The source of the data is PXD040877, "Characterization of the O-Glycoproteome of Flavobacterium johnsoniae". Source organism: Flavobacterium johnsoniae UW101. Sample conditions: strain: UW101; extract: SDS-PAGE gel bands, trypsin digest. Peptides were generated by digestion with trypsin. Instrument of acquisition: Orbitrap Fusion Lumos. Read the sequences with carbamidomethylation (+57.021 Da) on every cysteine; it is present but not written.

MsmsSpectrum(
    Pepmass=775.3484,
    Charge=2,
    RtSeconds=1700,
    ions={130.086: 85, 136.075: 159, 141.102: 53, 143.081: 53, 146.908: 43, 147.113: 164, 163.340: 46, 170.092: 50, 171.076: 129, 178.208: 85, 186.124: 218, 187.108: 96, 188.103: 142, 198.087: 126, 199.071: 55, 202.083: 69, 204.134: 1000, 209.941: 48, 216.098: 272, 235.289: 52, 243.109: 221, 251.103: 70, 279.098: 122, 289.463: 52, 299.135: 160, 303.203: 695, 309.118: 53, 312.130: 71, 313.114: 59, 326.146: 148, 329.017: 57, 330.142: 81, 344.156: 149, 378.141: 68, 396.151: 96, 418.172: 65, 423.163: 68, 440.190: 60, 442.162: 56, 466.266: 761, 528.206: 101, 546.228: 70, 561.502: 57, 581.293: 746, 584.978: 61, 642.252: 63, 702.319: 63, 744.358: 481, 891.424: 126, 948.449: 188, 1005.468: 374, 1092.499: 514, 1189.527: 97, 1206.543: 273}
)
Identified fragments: 147.11 (y_1) | 204.13 (y_2) | 303.20 (y_3) | 466.27 (y_4) | 581.29 (y_5) | 744.36 (y_6) | 891.42 (y_7) | 948.45 (y_8) | 1005.47 (y_9) | 1092.50 (y_10) | 1206.54 (y_11) | 243.11 (b_3) | 344.16 (b_4) | 130.09 (y_1-NH3) | 186.12 (y_2-H2O) | 187.11 (y_2-NH3) | 702.32 (y_13-H2O^2+) | 326.15 (b_4-H2O) | 440.19 (b_5-H2O) | 528.21 (b_6-NH3) | 642.25 (b_8-NH3) | 188.10 (int(NT-CO)) | 198.09 (int(NT-H2O)) | 202.08 (int(NS)) | 216.10 (int(NT)) | 251.10 (int(YN[+0.9840]-CO)) | 279.10 (int(YN[+0.9840])) | 312.13 (int(NTN-H2O)) | 330.14 (int(NTN)) | 442.16 (int(YN[+0.9840]Y)) | 136.08 (imm(Y))
Candidates, best first:
1) GANTNSGGFYN[+0.9840]YVGK	99%
Chemical formula: C68H96N18O24
Calculated monoisotopic mass: 1548.6845 Da
Intensity explained: 83%
Protein match: Endonuclease/exonuclease/phosphatase (Fjoh_0074, A5FNW0)
Protein's organism: Flavobacterium johnsoniae